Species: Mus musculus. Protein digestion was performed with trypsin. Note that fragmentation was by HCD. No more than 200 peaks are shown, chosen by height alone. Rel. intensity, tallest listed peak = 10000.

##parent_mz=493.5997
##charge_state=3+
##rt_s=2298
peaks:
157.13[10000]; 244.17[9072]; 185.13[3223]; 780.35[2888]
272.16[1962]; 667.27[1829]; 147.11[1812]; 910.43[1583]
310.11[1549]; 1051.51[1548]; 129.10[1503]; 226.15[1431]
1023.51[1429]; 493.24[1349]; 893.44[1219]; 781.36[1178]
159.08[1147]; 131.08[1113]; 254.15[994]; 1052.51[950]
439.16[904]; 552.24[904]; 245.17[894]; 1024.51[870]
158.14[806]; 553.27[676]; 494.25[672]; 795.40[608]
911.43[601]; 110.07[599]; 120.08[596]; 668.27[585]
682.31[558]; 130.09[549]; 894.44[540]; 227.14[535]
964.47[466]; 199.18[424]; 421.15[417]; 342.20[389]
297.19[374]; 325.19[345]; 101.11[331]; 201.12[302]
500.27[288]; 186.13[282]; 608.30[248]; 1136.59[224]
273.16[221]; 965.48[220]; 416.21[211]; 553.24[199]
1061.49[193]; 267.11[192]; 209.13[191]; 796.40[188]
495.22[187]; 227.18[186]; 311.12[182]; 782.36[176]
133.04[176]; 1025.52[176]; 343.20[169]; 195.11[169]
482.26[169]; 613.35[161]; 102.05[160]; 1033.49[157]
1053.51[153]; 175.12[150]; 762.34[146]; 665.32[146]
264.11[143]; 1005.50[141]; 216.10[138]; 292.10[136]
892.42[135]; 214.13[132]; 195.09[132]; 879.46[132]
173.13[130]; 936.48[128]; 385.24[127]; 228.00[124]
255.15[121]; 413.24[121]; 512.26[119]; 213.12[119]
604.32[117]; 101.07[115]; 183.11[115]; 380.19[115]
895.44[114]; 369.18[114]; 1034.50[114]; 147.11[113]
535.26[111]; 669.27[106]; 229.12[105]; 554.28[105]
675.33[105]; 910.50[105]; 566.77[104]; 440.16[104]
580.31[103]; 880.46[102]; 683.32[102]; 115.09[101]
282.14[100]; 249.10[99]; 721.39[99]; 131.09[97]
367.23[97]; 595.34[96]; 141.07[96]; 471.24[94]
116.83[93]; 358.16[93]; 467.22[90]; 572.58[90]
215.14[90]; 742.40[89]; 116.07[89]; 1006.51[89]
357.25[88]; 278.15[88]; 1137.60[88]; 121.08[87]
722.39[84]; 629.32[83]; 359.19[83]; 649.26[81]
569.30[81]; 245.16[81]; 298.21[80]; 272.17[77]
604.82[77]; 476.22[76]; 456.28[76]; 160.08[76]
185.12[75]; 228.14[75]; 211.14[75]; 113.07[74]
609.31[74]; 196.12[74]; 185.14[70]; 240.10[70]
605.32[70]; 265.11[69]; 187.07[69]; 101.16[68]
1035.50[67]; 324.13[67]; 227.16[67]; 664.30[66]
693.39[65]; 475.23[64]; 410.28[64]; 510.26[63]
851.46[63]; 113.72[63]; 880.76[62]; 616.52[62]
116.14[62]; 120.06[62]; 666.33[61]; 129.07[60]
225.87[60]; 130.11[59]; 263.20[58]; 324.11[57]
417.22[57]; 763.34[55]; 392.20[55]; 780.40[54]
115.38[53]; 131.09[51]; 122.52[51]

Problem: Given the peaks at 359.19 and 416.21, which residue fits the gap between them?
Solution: Gap of 57.02 observed, consistent with residue mass 57.02 for glycine (G).

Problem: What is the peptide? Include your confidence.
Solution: ALSAILDIEHGDPK, 0.99

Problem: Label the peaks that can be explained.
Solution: a2 157.13, y2 244.17, b2 185.13, b3 272.16, y1 147.11, y8 910.43, HGD internal 310.11, y1-18 129.10, y2-18 226.15, y9 1023.51, SA internal 159.08, SA-28 internal 131.08, b3-18 254.15, EHGD internal 439.16, y2 iso1 245.17, y9 iso1 1024.51, a2 iso1 158.14, y5 553.27, y7 795.40, y8 iso1 911.43, imm. H 110.07, y6 682.31, y1-17 130.09, y2-17 227.14, IL-28 internal 199.18, ILD internal 342.20, b4-18 325.19, imm. K 101.11, LS internal 201.12, b2 iso1 186.13, y10 1136.59, b3 iso1 273.16, y4 416.21, EH internal 267.11, y7 iso1 796.40, DIEH internal 495.22, IL internal 227.18, HGD internal iso1 311.12, y9 iso2 1025.52, b4 343.20, imm. E 102.05, y9-18 1005.50, y8-18 892.42, HG internal 195.09, LS-28 internal 173.13, LSAI internal 385.24, b3-18 iso1 255.15, AILD internal 413.24, y9^2+ 512.26, y11^2+ 604.32, LS-18 internal 183.11, IEH internal 380.19, y5-18 535.26, LD internal 229.12, y5 iso1 554.28, EHGD internal iso1 440.16, y6 iso1 683.32, EH-18 internal 249.10, SA-18 internal 141.07, LDIE internal 471.24, DIE internal 358.16, y9-18 iso1 1006.51, y10 iso1 1137.60, y3 359.19, AIL internal 298.21, y11^2+ iso1 604.82, b5 456.28, SA internal iso1 160.08, y11^2+ iso2 605.32, EHG internal 324.13, y2-18 iso1 227.16, y6-18 664.30, y1-18 iso1 130.11, y4 iso1 417.22

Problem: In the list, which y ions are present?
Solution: y1, y2, y3, y4, y5, y6, y7, y8, y9, y10 and y11.